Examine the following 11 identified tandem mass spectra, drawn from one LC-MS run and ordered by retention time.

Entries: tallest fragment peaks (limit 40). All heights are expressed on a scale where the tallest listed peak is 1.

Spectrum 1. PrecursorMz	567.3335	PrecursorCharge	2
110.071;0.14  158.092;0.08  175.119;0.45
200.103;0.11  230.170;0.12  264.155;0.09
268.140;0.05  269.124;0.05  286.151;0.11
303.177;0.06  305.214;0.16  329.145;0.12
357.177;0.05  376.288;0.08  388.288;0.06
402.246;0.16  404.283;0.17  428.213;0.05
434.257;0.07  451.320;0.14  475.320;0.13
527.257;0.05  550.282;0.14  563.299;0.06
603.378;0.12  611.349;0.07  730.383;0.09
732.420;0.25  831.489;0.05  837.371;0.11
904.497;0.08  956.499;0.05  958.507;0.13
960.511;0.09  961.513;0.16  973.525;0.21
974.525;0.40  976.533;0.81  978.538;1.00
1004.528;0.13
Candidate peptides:
* [+304.2071]-VAQEVQR (confidence 99%)
Modifications: a TMTpro tag on the N-terminus; Explained intensity: 33%; Bonds covered: 6 of 6; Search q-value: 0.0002; Organism: Mus musculus
Explained peaks: y1 = 175.119, y2 = 303.177, y3 = 402.246, y6 = 730.383, b1 = 404.283, b2 = 475.320, b3 = 603.378, b4 = 732.420, b5 = 831.489, y1-NH3 = 158.092, y2-NH3 = 286.151, a1 = 376.288, internal-AQE = 329.145, internal-QEV = 357.177, internal-AQEV = 428.213, tag ion = 305.214

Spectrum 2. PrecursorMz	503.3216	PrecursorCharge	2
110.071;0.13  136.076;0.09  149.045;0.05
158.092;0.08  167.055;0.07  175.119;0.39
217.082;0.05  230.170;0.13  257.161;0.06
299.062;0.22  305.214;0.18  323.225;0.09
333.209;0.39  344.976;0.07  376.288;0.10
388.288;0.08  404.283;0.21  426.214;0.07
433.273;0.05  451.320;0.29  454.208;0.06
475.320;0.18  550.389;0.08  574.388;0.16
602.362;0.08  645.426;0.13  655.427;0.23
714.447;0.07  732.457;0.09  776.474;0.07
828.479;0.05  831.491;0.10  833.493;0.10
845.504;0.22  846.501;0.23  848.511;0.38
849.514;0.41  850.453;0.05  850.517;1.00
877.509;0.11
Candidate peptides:
* [+304.2071]-VAVASVR (confidence 99%)
Modifications: a TMTpro tag on the N-terminus; Explained intensity: 26%; Bonds covered: 6 of 6; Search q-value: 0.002; Organism: Mus musculus
Explained peaks: y1 = 175.119, y6 = 602.362, b1 = 404.283, b2 = 475.320, b3 = 574.388, b4 = 645.426, b5 = 732.457, y1-NH3 = 158.092, y2-NH3 = 257.161, b5-H2O = 714.447, a1 = 376.288, tag ion = 305.214

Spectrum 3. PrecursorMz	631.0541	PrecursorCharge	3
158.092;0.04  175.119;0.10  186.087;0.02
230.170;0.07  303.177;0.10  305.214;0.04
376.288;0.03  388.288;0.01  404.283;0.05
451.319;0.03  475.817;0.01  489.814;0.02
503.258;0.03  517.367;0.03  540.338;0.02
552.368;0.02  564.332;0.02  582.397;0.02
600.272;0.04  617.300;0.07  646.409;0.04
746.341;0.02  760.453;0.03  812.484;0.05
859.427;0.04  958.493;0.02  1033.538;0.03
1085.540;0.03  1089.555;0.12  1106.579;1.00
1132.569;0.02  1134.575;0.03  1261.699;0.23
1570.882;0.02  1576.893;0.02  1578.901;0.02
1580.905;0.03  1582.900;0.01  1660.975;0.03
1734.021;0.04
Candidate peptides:
* [+304.2071]-K[+304.2071]GPSTPYTK[+304.2071] (confidence 90%)
Modifications: a TMTpro tag on the N-terminus, a TMTpro tag on K1 and a TMTpro tag on K9; Explained intensity: 7%; Bonds covered: 4 of 8; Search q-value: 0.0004; Organism: Mus musculus
Explained peaks: y1 = 451.319, y2 = 552.368, y4 = 812.484, b4++ = 489.814, b5++ = 540.338, tag ion = 305.214
Further peaks fit a co-eluting peptide: [+304.2071]-VLENAEGAR, charge 2, m/z 631.85; its peaks: y1 = 175.119, y3 = 303.177, y5 = 503.258, b2 = 517.367, y6 = 617.300, b3 = 646.409, y7 = 746.341, b4 = 760.453, y8 = 859.427

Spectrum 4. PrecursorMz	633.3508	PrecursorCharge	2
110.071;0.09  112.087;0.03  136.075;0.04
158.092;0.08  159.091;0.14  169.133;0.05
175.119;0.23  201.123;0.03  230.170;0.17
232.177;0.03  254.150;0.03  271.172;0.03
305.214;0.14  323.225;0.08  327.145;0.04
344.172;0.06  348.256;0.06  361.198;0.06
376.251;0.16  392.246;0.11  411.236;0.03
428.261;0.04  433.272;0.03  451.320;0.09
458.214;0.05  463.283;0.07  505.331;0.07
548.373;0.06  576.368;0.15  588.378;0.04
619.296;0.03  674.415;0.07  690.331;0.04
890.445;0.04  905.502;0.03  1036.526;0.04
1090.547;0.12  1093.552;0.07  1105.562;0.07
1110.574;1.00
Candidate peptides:
* [+304.2071]-ASLASGNWR (confidence 99%)
Modifications: a TMTpro tag on the N-terminus; Explained intensity: 38%; Bonds covered: 6 of 8; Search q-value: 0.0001; Organism: Mus musculus
Explained peaks: y1 = 175.119, y2 = 361.198, y5 = 619.296, y6 = 690.331, y8 = 890.445, b1 = 376.251, b2 = 463.283, b3 = 576.368, b7 = 905.502, y1-NH3 = 158.092, y2-NH3 = 344.172, y3-NH3 = 458.214, a1 = 348.256, a3 = 548.373, immonium R-NH3 = 112.087, immonium W = 159.091, tag ion = 305.214

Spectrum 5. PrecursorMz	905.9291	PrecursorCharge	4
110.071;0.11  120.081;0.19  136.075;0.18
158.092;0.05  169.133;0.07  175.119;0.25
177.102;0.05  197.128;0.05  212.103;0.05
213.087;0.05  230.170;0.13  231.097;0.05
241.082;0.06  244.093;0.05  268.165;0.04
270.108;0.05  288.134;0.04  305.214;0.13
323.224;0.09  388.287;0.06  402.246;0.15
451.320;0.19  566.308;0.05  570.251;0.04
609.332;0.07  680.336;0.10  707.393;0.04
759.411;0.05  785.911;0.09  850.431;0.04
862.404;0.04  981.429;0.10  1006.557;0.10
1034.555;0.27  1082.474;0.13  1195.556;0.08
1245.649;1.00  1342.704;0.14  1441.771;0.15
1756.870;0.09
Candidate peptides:
* [+304.2071]-RVSGSNEPNPVEEGFTEEYLTGEDYDVQR (confidence 99%)
Modifications: a TMTpro tag on the N-terminus; Explained intensity: 77%; Bonds covered: 14 of 28; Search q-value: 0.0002
Explained peaks: y1 = 175.119, y3 = 402.246, y5 = 680.336, y8 = 981.429, y9 = 1082.474, y10 = 1195.556, b7 = 1034.555, b8++ = 566.308, b9 = 1245.649, b10 = 1342.704, b11 = 1441.771, b12++ = 785.911, b13++ = 850.431, b14 = 1756.870, y1-NH3 = 158.092, a7 = 1006.557, internal-PV-CO = 169.133, internal-PV = 197.128, internal-PN = 212.103, internal-TE-H2O = 213.087, internal-TE = 231.097, internal-NE = 244.093, immonium F = 120.081, immonium Y = 136.075, tag ion = 305.214

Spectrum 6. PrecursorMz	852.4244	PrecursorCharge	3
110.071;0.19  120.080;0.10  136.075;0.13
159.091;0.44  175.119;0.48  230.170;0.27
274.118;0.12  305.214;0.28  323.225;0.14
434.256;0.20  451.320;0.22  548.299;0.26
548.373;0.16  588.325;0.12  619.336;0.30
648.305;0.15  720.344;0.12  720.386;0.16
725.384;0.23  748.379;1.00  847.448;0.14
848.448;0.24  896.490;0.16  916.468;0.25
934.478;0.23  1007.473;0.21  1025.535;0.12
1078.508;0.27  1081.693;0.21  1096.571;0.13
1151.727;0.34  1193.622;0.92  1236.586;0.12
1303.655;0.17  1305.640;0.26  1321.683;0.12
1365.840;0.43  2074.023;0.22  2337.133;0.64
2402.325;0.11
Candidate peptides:
* [+304.2071]-ENAEVSWDQPAEGLHNWIR (confidence 99%)
Modifications: a TMTpro tag on the N-terminus; Explained intensity: 43%; Bonds covered: 9 of 18; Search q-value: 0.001; Organism: Mus musculus
Explained peaks: y1 = 175.119, y4 = 588.325, y5 = 725.384, b1 = 434.256, b2 = 548.299, b3 = 619.336, b4 = 748.379, b5 = 847.448, b6 = 934.478, y11-NH3 = 1303.655, b6-H2O = 916.468, a4 = 720.386, immonium H = 110.071, immonium W = 159.091, tag ion = 305.214

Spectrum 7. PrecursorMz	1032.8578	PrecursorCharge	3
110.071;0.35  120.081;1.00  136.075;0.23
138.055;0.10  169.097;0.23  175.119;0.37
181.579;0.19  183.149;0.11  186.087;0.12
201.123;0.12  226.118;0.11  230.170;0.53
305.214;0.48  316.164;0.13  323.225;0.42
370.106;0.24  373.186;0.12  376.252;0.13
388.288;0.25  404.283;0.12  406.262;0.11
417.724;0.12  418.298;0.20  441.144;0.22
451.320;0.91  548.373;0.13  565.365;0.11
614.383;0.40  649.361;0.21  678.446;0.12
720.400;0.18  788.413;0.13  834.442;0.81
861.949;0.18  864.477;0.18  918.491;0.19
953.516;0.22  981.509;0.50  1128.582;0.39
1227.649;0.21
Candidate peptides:
* [+304.2071]-TGWAGGFFVSTPAFSQDATSYYK[+304.2071] (confidence 90%)
Modifications: a TMTpro tag on the N-terminus and a TMTpro tag on K23; Explained intensity: 58%; Bonds covered: 10 of 22; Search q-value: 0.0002; Organism: Mus musculus
Explained peaks: y1 = 451.320, y2 = 614.383, y4 = 864.477, b1 = 406.262, b3 = 649.361, b4 = 720.400, b6 = 834.442, b7 = 981.509, b8 = 1128.582, b9 = 1227.649, a7 = 953.516, internal-PA = 169.097, internal-AGG = 186.087, internal-PAF = 316.164, immonium F = 120.081, immonium Y = 136.075, tag ion = 305.214

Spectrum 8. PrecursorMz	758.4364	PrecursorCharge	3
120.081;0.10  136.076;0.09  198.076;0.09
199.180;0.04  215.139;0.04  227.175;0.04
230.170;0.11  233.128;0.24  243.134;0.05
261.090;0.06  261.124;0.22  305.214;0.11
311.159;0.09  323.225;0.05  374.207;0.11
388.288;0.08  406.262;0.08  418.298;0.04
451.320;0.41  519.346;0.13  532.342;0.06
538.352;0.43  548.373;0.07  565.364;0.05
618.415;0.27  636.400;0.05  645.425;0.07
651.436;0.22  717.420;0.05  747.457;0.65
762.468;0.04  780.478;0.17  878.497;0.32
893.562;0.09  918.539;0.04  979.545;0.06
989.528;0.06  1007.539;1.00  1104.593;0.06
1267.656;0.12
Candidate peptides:
* [+304.2071]-TLVEMEPYLLELSK[+304.2071] (confidence 99%)
Modifications: a TMTpro tag on the N-terminus and a TMTpro tag on K14; Explained intensity: 84%; Bonds covered: 13 of 13; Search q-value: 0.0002; Organism: Mus musculus
Explained peaks: y1 = 451.320, y2 = 538.352, y3 = 651.436, y4 = 780.478, y5 = 893.562, b1 = 406.262, b2 = 519.346, b3 = 618.415, b4 = 747.457, b5 = 878.497, b6 = 1007.539, b7 = 1104.593, b8 = 1267.656, y4-H2O = 762.468, b6-H2O = 989.528, a6 = 979.545, internal-LL-CO = 199.180, internal-LE-CO = 215.139, internal-LL = 227.175, internal-PY-CO = 233.128, internal-LE = 243.134, internal-EM = 261.090, internal-PY = 261.124, internal-PYL = 374.207, immonium Y = 136.076, tag ion = 305.214

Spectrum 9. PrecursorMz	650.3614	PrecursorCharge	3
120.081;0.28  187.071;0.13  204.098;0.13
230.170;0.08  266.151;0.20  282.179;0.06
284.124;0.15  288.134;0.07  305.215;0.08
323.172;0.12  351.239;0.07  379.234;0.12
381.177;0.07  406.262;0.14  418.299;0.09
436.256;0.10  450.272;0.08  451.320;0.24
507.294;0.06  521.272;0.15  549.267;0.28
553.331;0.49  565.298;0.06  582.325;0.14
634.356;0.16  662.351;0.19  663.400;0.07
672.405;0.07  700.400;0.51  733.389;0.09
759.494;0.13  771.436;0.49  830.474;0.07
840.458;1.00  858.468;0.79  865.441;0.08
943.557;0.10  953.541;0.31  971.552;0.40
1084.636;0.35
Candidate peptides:
* [+304.2071]-TFFASLLPEGPPALAN (confidence 99%)
Modifications: a TMTpro tag on the N-terminus; Explained intensity: 82%; Bonds covered: 9 of 15; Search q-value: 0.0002; Organism: Mus musculus
Explained peaks: y2 = 204.098, y6 = 582.325, y9 = 865.441, b1 = 406.262, b2 = 553.331, b3 = 700.400, b4 = 771.436, b5 = 858.468, b6 = 971.552, b7 = 1084.636, y2-NH3 = 187.071, y6-NH3 = 565.298, b5-H2O = 840.458, b6-H2O = 953.541, a3 = 672.405, a5 = 830.474, a6 = 943.557, internal-PPA = 266.151, internal-PAL = 282.179, internal-PEG = 284.124, internal-GPPA = 323.172, internal-PPAL = 379.234, internal-PEGP = 381.177, internal-PPALA = 450.272, internal-PEGPPA = 549.267, immonium F = 120.081, tag ion = 305.215

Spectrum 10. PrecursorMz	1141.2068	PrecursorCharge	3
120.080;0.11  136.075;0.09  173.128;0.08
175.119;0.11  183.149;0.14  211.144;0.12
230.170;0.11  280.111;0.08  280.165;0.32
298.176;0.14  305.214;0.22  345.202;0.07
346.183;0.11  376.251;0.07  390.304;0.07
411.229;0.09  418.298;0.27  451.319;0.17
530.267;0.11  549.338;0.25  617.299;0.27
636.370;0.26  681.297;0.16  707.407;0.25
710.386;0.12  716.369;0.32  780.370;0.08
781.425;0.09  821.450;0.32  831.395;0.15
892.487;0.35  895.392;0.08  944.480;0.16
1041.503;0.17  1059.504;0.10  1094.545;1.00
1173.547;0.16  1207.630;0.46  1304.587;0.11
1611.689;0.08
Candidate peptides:
* [+304.2071]-LMSANASDLPLSIEC[+57.0215]FMNDIDVSGTM[+15.9949]NR (confidence 90%)
Modifications: a TMTpro tag on the N-terminus, carbamidomethylation on C15 and oxidation on M26; Explained intensity: 83%; Bonds covered: 12 of 27; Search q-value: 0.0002; Organism: Mus musculus
Explained peaks: y1 = 175.119, y6 = 681.297, y7 = 780.370, y8 = 895.392, b1 = 418.298, b2 = 549.338, b3 = 636.370, b4 = 707.407, b5 = 821.450, b6 = 892.487, b8 = 1094.545, b9 = 1207.630, y5-CH4SO = 530.267, y6-CH4SO = 617.299, y7-CH4SO = 716.369, y8-CH4SO = 831.395, y9-CH4SO = 944.480, y10-CH4SO = 1059.504, y11-CH4SO = 1173.547, y12-CH4SO = 1304.587, y14-CH4SO = 1611.689, a1 = 390.304, internal-LP-CO = 183.149, internal-LP = 211.144, internal-PLS-H2O = 280.165, internal-PLS = 298.176, immonium F = 120.080, tag ion = 305.214

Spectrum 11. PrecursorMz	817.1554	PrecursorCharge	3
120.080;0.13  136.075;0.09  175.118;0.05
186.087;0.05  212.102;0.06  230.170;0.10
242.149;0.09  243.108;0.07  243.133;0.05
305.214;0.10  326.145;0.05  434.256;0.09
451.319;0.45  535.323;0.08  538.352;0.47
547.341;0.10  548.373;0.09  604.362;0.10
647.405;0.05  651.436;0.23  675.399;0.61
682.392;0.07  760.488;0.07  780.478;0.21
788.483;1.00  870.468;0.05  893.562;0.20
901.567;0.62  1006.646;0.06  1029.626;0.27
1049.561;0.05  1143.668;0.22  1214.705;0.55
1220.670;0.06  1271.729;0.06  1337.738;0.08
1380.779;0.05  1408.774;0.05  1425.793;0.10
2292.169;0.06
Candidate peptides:
* [+304.2071]-EIGAILQNAGTAILELSK[+304.2071] (confidence 99%)
Modifications: a TMTpro tag on the N-terminus and a TMTpro tag on K18; Explained intensity: 84%; Bonds covered: 16 of 17; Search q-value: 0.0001; Organism: Mus musculus
Explained peaks: y1 = 451.319, y2 = 538.352, y3 = 651.436, y4 = 780.478, y5 = 893.562, y6 = 1006.646, b1 = 434.256, b2 = 547.341, b3 = 604.362, b4 = 675.399, b5 = 788.483, b6 = 901.567, b7 = 1029.626, b8 = 1143.668, b9 = 1214.705, b10 = 1271.729, b12-H2O = 1425.793, a4 = 647.405, a5 = 760.488, internal-NA = 186.087, internal-LQ = 242.149, internal-QN = 243.108, internal-LE = 243.133, tag ion = 305.214

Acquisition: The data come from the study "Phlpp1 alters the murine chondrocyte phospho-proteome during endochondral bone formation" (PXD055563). The sample material stems from Mus musculus. Recorded for this sample: material: chondrocytes; extract: total protein (unenriched); fraction: 07. Proteins were subjected to digestion with trypsin. Recorded on Orbitrap Fusion Lumos.